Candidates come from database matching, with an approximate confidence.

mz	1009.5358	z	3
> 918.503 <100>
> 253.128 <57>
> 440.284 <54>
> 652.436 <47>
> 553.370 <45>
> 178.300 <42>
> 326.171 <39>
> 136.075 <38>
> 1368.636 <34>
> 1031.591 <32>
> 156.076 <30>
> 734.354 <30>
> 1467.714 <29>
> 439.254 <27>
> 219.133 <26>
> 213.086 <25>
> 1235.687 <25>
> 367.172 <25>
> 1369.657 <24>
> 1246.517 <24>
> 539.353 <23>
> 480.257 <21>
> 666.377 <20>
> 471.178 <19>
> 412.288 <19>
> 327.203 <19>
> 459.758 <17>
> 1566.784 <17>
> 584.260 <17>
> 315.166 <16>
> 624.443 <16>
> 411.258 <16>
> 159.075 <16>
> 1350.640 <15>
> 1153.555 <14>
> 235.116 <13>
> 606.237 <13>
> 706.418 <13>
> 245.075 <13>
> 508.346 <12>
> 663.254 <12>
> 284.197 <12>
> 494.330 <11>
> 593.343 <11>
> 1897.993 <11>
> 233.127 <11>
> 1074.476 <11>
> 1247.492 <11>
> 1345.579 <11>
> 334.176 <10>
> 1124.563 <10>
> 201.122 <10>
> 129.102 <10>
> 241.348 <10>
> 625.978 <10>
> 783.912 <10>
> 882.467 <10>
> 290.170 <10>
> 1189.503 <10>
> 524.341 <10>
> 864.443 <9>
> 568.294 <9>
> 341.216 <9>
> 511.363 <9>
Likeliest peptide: GVIGLIVPQEDLPYTEDGVIPDLIINPH
Certainty: 90%
Next best: none found
Modifications: none
Molecular formula: C139H220N32O43
Precursor error: -5.2 ppm
Intensity explained: 51%
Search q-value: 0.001
Neutral mass: 3025.586 Da
Interpreted peaks:
156.076 → y1
253.128 → y2
367.172 → y3
480.257 → y4
593.343 → y5
706.418 → y6
918.503 → y8
459.758 → y8^2
1031.591 → y9
327.203 → b4
440.284 → b5
553.370 → b6
652.436 → b7
129.102 → a2
412.288 → a5
624.443 → a7
284.197 → int(IGL)
326.171 → int(DLP)
341.216 → int(IIN)
439.254 → int(IPDL)
606.237 → int(PYTED)
666.377 → int(PDLIIN)
136.075 → Y immonium

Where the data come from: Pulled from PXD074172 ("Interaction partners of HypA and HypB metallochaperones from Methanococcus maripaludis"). The analysed material came from Methanococcus maripaludis. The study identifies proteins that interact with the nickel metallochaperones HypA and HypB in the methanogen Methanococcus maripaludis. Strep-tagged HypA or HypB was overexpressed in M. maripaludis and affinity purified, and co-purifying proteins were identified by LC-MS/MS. The digestion used trypsin. The peptides were measured on Orbitrap Fusion Lumos.